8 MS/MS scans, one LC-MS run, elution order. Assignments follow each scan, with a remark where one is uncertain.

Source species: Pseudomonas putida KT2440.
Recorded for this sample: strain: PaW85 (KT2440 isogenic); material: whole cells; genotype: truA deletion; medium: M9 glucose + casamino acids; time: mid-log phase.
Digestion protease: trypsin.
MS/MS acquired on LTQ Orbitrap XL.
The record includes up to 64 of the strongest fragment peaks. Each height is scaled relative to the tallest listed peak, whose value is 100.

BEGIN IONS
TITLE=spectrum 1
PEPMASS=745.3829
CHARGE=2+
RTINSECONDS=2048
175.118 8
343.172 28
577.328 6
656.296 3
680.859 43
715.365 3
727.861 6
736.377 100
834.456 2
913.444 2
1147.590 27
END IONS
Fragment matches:
* 175.118 = y1
* 343.172 = b3
* 577.328 = y5
* 656.296 = b6
* 680.859 = y12 2+
* 736.377 = precursor-H2O 2+
* 834.456 = y7
* 1147.590 = y10
Potential peptides:
#1 EGRPSEKETLTSR: 90%
Error: -1.3 ppm

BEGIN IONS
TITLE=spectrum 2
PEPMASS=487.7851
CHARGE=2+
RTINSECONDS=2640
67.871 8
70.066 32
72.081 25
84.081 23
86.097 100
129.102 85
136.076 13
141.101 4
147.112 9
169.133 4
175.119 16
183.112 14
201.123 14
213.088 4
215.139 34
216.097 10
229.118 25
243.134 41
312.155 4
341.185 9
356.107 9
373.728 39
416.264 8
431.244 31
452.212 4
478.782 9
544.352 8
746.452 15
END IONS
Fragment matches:
* 84.081 = imm. K-NH3
* 86.097 = imm. L/I
* 175.119 = y1
* 201.123 = a2
* 229.118 = b2
* 312.155 = b3-H2O
* 373.728 = y6 2+
* 416.264 = y3
* 431.244 = y7 2+
* 478.782 = precursor-H2O 2+
* 544.352 = y4
* 746.452 = y6
Potential peptides:
#1 LDTTKLQR: 98%
Error: +0.0 ppm

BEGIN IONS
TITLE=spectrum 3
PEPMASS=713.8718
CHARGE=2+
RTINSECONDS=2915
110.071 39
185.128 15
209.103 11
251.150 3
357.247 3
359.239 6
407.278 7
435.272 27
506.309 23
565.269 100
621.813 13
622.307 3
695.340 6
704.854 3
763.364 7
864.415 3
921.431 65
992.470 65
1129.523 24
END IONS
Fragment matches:
* 110.071 = imm. H
* 185.128 = b2
* 209.103 = internal-HA
* 251.150 = internal-IH
* 407.278 = a4
* 435.272 = b4
* 506.309 = b5
* 565.269 = y12 2+
* 621.813 = y13 2+
* 704.854 = precursor-H2O 2+
* 763.364 = y8
* 864.415 = y9
* 921.431 = y10
* 992.470 = y11
* 1129.523 = y12
Potential peptides:
#1 ALIHAGTGNGSVSSR: 45%
#2 AIIHAGTGNGSVSSR: 45%
The I/L forms fit the peaks equally well.

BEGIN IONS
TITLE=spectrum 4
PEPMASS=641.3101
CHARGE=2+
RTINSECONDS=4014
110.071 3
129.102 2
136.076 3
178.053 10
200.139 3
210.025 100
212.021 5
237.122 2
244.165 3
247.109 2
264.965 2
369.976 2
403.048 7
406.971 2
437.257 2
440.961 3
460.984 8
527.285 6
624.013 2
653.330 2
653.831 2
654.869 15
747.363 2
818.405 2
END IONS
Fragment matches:
* 129.102 = y1-H2O
* 136.076 = imm. Y
* 237.122 = a2
* 244.165 = y2
* 247.109 = b2-H2O
* 527.285 = y5
* 747.363 = y7
* 818.405 = y8
Potential peptides:
#1 YTAQAGYPGEPK: 90%
Error: +1.5 ppm

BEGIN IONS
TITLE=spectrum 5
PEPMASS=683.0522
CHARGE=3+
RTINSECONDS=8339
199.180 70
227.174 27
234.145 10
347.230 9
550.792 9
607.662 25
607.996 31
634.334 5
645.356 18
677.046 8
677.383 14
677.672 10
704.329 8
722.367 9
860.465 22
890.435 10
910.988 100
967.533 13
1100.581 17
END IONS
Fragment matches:
* 199.180 = a2
* 227.174 = b2
* 234.145 = y2
* 347.230 = y3
* 607.662 = y16 3+
* 607.996 = y16 3+ iso1
* 645.356 = y17 3+
* 677.046 = precursor-H2O 3+
* 677.383 = precursor-NH3 3+
* 722.367 = y6
* 860.465 = y15 2+
* 910.988 = y16 2+
* 967.533 = y17 2+
Potential peptides:
#1 ILTGDKVRVELTPYDLSK: 90%
Error: -0.7 ppm

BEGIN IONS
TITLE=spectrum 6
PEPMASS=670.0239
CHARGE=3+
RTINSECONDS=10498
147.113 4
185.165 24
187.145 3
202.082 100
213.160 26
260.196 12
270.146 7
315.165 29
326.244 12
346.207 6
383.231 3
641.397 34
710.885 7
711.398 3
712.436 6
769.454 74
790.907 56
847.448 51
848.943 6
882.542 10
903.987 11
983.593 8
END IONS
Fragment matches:
* 147.113 = y1
* 187.145 = y3 2+
* 202.082 = b2
* 260.196 = y2
* 315.165 = b3
* 710.885 = y13 2+
* 790.907 = y14 2+
* 847.448 = y15 2+
* 903.987 = y16 2+
Potential peptides:
#1 SNIIC(cam)AGDRAETLSFIIK: 90%
Error: +2.0 ppm
Probably co-isolated: VLLVANGEEVTIGAPVVAGAK [z=3] - b2 213.160, b3 326.244, y4 346.207, y7 641.397, y8 712.436, y9 769.454, y10 882.542

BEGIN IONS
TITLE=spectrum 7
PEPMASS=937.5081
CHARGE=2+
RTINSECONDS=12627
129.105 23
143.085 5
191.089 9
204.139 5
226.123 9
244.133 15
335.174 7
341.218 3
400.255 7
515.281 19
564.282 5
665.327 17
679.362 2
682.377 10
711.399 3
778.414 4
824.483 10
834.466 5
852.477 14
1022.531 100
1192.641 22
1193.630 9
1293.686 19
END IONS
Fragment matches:
* 335.174 = y3
* 400.255 = internal-KTGI
* 564.282 = y5
* 665.327 = y6
* 682.377 = b6
* 711.399 = y13 2+
* 778.414 = y7
* 824.483 = a8
* 834.466 = b8-H2O
* 852.477 = b8
* 1022.531 = y9
* 1192.641 = y11
* 1293.686 = y12
Potential peptides:
#1 (pyro)-QLIDKTGIPFITTQMGK: 99%
Error: -0.1 ppm

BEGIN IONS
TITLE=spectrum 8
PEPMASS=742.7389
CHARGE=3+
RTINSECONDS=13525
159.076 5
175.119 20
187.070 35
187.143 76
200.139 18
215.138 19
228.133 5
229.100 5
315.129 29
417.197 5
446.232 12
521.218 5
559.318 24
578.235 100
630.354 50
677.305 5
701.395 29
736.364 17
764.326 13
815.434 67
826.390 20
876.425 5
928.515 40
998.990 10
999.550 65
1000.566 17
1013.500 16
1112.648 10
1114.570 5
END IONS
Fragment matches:
* 175.119 = y1
* 187.143 = a2
* 200.139 = internal-NL-CO
* 215.138 = b2
* 228.133 = internal-NL
* 417.197 = b4
* 446.232 = y4
* 559.318 = y5
* 630.354 = y6
* 701.395 = y7
* 815.434 = y8
* 928.515 = y9
* 999.550 = y10
* 1112.648 = y11
* 1114.570 = b11
Potential peptides:
#1 TISDIAGQTNLLALNAAIEAAR: 99%
Error: -3.0 ppm